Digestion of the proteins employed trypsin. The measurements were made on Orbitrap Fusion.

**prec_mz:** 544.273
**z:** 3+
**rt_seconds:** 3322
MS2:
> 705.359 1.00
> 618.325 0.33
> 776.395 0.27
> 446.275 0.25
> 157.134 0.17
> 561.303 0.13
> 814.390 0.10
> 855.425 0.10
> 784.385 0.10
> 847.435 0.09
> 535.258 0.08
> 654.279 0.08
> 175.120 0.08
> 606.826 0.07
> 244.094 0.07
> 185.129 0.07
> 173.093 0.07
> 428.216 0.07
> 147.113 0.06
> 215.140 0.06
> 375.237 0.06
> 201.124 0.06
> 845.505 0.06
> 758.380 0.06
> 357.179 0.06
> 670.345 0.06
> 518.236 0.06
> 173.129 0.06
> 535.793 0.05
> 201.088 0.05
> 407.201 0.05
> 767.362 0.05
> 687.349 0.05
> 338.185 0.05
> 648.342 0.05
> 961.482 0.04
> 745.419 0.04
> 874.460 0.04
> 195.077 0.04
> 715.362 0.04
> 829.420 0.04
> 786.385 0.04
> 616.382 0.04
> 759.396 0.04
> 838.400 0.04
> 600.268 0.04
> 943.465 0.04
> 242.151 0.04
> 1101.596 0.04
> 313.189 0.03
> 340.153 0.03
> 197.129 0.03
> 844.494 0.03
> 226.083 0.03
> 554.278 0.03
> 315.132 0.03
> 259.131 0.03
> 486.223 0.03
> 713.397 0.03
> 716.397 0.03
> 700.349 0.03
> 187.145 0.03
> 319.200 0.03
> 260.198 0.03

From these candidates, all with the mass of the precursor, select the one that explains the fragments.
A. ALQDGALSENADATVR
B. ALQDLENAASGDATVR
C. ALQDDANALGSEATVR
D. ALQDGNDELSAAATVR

Selected: B, ALQDLENAASGDATVR. Matches among the b and y ions: 7 for A, 15 for B, 6 for C and 6 for D.

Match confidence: secure, 99%
Ion assignments:
a2 157.134
int. AT 173.093
int. TV-CO 173.129
y1 175.120
b2 185.129
int. TV 201.124
int. LQ 242.151
int. QD 244.094
b3 313.189
int. ENA 315.132
int. LQD 357.179
y3 375.237
b4 428.216
y4 446.275
int. QDLE 486.223
y5 561.303
y6 618.325
b6 670.345
y7-H2O 687.349
y7 705.359
y8-H2O 758.380
b7-NH3 767.362
y8 776.395
b7 784.385
y9-H2O 829.420
b8-NH3 838.400
y9 847.435
b8 855.425
y10-H2O 943.465
y10 961.482